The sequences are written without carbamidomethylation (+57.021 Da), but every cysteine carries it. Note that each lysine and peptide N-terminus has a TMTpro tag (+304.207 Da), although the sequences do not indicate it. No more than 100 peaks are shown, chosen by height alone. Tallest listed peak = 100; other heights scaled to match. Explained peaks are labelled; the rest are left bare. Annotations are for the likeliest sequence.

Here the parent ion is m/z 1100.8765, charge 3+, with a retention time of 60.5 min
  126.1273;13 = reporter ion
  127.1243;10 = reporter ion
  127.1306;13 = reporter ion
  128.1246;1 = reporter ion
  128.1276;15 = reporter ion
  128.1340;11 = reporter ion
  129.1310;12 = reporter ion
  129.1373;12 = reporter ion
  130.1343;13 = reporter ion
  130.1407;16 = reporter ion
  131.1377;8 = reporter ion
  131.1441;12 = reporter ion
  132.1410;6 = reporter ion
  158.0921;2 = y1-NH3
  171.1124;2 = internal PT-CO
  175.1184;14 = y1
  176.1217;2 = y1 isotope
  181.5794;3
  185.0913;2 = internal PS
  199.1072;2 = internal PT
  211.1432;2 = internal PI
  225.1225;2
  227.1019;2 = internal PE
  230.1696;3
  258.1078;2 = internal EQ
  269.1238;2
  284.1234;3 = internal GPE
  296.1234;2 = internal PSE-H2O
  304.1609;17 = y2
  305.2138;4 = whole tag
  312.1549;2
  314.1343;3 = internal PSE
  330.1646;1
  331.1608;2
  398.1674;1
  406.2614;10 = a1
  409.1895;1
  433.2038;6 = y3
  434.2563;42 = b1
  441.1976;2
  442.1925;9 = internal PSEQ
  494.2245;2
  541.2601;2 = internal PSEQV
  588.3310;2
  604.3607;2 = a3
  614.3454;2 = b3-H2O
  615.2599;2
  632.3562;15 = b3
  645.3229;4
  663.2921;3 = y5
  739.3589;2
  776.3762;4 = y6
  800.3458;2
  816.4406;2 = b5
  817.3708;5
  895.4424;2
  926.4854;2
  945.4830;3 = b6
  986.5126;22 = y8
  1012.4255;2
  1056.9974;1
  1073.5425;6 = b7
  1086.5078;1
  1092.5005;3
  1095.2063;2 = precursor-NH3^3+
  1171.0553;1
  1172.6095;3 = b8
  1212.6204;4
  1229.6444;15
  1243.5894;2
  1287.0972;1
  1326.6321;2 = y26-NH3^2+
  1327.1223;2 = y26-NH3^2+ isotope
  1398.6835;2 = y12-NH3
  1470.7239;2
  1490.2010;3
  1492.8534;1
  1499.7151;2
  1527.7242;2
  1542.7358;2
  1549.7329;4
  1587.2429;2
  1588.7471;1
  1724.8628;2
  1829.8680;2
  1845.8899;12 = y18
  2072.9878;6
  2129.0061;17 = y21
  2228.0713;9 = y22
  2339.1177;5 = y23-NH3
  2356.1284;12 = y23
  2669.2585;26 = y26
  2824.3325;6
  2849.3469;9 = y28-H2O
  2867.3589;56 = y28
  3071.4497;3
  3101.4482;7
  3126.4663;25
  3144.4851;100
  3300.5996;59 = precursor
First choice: EPTPSEQVGPEGSGSAAGESRPILTEEER
Estimated probability: 99%
Close rivals: n/a
Modified residues: only the fixed ones
Elemental formula: C131[13C]7H223N37[15N]2O54
Precursor mass error: -0.0 ppm
Share of listed intensity explained: 69%
Backbone bonds with an ion: 13 of 28
Measured neutral mass: 3299.608 Da

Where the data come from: The analysed material came from Mus musculus. Recorded for this sample: material: chondrocytes; extract: total protein (unenriched); fraction: 03. The proteins were cleaved with trypsin. The experiment used Orbitrap Fusion Lumos as its mass spectrometer.